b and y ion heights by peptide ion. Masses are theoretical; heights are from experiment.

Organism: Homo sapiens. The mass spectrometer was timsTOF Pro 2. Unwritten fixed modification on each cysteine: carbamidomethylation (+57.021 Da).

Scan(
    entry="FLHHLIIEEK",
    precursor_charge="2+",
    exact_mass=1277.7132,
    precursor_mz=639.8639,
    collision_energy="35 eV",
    mz=[276.155,398.219,405.198,518.282,535.278,631.366,648.362,744.450,761.446,874.530,881.509,1003.572,1018.568,1132.615],
    intensity=[44.2,92.6,49.5,100.0,89.5,52.6,27.4,30.5,27.4,10.5,25.3,34.7,22.1,22.1],
    ann=["y2","b3","y3","y4","b4","y5","b5","y6","b6","b7","y7","b8","y8","b9"]
)

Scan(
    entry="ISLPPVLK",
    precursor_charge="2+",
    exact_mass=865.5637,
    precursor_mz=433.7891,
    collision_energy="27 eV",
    mz=[201.123,260.197,314.207,359.265,456.318,553.371,607.381,666.455,753.487],
    intensity=[12.1,13.0,23.0,10.5,16.7,100.0,10.5,10.9,21.3],
    ann=["b2","y2","b3","y3","y4","y5","b6","y6","y7"]
)

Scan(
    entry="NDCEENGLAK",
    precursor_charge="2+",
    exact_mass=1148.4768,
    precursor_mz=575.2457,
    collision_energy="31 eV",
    mz=[230.077,331.234,388.255,390.108,502.298,631.341,648.193,760.384,819.257,920.414,1035.441],
    intensity=[83.6,86.6,49.2,50.7,70.2,100.0,80.6,95.5,34.3,14.9,32.8],
    ann=["b2","y3","y4","b3","y5","y6","b5","y7","b7","y8","y9"]
)

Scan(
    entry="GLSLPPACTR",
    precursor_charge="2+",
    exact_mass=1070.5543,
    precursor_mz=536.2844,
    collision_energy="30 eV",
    mz=[258.145,371.229,436.197,468.282,507.234,604.287,701.340,796.402,814.424,901.456],
    intensity=[22.9,22.9,12.2,19.2,12.2,45.3,100.0,17.3,13.1,21.0],
    ann=["b3","b4","y3","b5","y4","y5","y6","b8","y7","y8"]
)

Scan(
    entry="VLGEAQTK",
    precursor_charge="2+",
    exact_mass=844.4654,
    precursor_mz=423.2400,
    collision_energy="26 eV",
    mz=[248.160,376.219,447.256,576.299,598.320,633.320,746.404],
    intensity=[35.1,11.7,19.9,3.9,17.7,100.0,63.8],
    ann=["y2","y3","y4","y5","b6","y6","y7"]
)

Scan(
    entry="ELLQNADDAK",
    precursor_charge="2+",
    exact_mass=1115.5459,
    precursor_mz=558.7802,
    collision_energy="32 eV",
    mz=[243.134,333.177,448.204,633.284,761.342,874.427],
    intensity=[52.4,100.0,71.4,54.8,57.1,26.2],
    ann=["b2","y3","y4","y6","y7","y8"]
)